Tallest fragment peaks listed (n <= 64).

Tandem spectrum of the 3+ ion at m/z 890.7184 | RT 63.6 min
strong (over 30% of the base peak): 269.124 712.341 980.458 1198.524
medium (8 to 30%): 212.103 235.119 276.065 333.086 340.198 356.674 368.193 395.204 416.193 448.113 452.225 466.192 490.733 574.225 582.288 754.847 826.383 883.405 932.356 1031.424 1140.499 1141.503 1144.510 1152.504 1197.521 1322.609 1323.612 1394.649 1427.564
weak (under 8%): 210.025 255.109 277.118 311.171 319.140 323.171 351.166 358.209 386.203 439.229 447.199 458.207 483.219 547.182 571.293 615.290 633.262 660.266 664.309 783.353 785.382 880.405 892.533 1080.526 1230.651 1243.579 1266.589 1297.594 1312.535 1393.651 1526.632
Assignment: WSGQDPTC[Carbamidomethyl]VLVDC[Carbamidomethyl]GDPGNPYGGYR [confident, 99%]
Modified residues: carbamidomethylation on C8 and carbamidomethylation on C13; Formula: C114H164N32O39S2; Bond coverage: 14 of 23; Protein match: Sushi, von Willebrand factor type A, EGF and pentraxin domain-containing protein 1 (PLOB_00031177, A0ABN8MTQ9); Protein's organism: Porites lobata; Order not fixed by the main ion series: W1-D5, P6-C8, G14-D15, G22-R24
Peaks accounted for: 395.204 y3, 452.225 y4, 615.290 y5, 712.341 y6, 356.674 y6^2+, 826.383 y7, 883.405 y8, 980.458 y9, 490.733 y9^2+, 1152.504 y11, 1312.535 y12, 1427.564 y13, 1526.632 y14, 574.225 b5, 932.356 b8, 1031.424 b9, 1144.510 b10, 1243.579 b11, 212.103 int. NP, 269.124 int. PGN, 276.065 int. DC[Carbamidomethyl], 333.086 int. DC[Carbamidomethyl]G, 448.113 int. DC[Carbamidomethyl]GD, 458.207 int. PTC[Carbamidomethyl]V, 571.293 int. PTC[Carbamidomethyl]VL

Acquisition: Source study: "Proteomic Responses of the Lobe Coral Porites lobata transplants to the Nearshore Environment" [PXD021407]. Species of origin: Porites lobata. The digestion used trypsin. Peptides were fragmented with HCD and the spectra were recorded on Q Exactive.